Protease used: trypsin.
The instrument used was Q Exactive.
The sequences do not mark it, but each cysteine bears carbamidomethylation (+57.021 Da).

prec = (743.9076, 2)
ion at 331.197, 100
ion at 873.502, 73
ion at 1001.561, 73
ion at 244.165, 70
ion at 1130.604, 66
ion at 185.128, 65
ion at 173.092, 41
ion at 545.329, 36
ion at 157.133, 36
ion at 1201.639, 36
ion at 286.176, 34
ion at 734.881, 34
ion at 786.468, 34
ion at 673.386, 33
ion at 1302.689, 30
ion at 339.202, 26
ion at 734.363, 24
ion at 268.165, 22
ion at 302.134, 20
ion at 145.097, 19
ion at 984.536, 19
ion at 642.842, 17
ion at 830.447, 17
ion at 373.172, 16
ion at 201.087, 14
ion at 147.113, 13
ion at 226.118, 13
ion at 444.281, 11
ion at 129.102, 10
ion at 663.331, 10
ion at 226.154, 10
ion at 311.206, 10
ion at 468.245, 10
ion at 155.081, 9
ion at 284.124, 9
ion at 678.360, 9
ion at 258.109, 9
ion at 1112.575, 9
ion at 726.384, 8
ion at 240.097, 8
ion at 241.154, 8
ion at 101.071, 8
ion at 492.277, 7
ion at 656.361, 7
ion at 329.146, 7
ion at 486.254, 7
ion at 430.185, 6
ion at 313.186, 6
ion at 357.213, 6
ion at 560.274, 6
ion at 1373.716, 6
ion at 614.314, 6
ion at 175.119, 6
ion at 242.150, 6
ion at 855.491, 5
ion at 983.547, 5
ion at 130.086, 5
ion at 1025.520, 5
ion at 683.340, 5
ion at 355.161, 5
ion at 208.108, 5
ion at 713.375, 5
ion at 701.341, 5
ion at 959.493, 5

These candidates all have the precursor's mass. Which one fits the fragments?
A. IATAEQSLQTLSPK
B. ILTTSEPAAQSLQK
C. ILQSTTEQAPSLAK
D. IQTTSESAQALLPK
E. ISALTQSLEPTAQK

Option A. b and y ions matched: 19 for A, 3 for B, 2 for C, 4 for D and 2 for E.

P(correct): 99%
Ions assigned:
147.113	y1 +K
244.165	y2 +P
331.197	y3 +S
444.281	y4 +L
545.329	y5 +T
673.386	y6 +Q
786.468	y7 +L
873.502	y8 +S
1001.561	y9 +Q
1130.604	y10 +E
1201.639	y11 +A
1302.689	y12 +T
1373.716	y13 +A
185.128	b2 +IA
286.176	b3 +T
357.213	b4 +A
486.254	b5 +E
614.314	b6 +Q
701.341	b7 +S
129.102	y1-H2O
130.086	y1-NH3
226.154	y2-H2O
313.186	y3-H2O
656.361	y6-NH3
855.491	y8-H2O
983.547	y9-H2O
984.536	y9-NH3
492.277	y9-H2O^2
642.842	y12-H2O^2
678.360	y13-H2O^2
268.165	b3-H2O
339.202	b4-H2O
468.245	b5-H2O
683.340	b7-H2O
1025.520	b10-H2O
157.133	a2
145.097	int AT-CO
155.081	int AT-H2O
173.092	int AT
201.087	int AE
240.097	int EQ-H2O
242.150	int LQ
258.109	int EQ
284.124	int TAE-H2O
302.134	int TAE
329.146	int AEQ
373.172	int ATAE
101.071	imm(Q)